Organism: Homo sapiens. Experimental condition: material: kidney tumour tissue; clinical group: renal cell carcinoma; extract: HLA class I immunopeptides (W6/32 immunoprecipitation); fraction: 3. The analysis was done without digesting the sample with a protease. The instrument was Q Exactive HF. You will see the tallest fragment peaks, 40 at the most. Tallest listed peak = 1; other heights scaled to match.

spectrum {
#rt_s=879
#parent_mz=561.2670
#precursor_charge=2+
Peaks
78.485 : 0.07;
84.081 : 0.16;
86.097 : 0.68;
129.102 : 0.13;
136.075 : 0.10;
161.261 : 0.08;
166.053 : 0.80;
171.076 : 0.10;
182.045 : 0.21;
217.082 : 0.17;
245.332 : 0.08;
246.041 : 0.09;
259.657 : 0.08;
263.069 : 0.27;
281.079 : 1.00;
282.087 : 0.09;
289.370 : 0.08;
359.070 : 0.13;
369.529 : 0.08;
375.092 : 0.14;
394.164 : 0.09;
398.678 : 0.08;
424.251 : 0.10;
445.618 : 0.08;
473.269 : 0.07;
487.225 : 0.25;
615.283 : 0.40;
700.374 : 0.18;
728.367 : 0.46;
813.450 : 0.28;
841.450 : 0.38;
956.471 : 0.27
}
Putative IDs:
  QRSDQLLDM[+15.9949]	0.99
Modified residues: oxidation on M9; Formula: C44H76N14O18S; Calculated monoisotopic mass: 1120.5183 Da; Precursor mass error: +1.0 ppm; Source protein: Vesicle-associated membrane protein 5 (VAMP5, O95183); Taxon: Homo sapiens; Observed mass: 1120.519 Da; Order not fixed by the main ion series: Q1-D4
What each peak is: L/I immonium at 86.097 | y1 at 166.053 | y2-CH4SO at 217.082 | y2-H2O at 263.069 | y2 at 281.079 | y3 at 394.164 | b4 at 487.225 | b5 at 615.283 | a6 at 700.374 | b6 at 728.367 | a7 at 813.450 | b7 at 841.450 | b8 at 956.471